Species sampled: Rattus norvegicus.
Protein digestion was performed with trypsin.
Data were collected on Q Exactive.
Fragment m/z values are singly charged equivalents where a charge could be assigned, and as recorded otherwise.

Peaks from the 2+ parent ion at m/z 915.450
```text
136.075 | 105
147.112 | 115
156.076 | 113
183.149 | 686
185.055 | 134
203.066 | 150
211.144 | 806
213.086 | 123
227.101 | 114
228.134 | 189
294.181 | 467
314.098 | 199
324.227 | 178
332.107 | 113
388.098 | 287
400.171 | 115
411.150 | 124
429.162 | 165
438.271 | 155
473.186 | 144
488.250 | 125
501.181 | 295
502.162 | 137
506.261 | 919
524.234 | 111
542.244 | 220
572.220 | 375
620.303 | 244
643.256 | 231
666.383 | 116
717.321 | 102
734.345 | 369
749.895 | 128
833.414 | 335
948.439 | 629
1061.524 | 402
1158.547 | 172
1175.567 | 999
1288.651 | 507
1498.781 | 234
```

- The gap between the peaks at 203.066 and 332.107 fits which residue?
  A difference of 129.041 is observed; it matches glutamate (E), residue mass 129.043.

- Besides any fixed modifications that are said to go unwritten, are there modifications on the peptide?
  Yes; deamidation on N1.

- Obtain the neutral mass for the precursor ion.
  Take the m/z, subtract 1.00728, multiply what remains by 2, and you get 1828.885 Da.

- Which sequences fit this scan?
  #1 N[Deamidated]SEPLINLDVNNPDFK	99%

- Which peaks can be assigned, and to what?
  147.11 (y1), 183.15 (int(PL-CO)), 185.06 (b2-H2O), 203.07 (b2), 211.14 (int(PL)), 213.09 (int(PD)), 227.10 (int(EP)), 228.13 (int(IN)), 294.18 (y2), 314.10 (b3-H2O), 324.23 (int(PLI)), 332.11 (b3), 411.15 (b4-H2O), 429.16 (b4), 438.27 (int(PLIN)), 488.25 (y4-H2O), 506.26 (y4), 524.23 (b5-H2O), 542.24 (b5), 620.30 (y5), 666.38 (int(PLINLD)), 717.32 (y6-NH3), 734.35 (y6), 749.90 (y13++), 833.41 (y7), 948.44 (y8), 1061.52 (y9), 1158.55 (y10-NH3), 1175.57 (y10), 1288.65 (y11), 1498.78 (y13)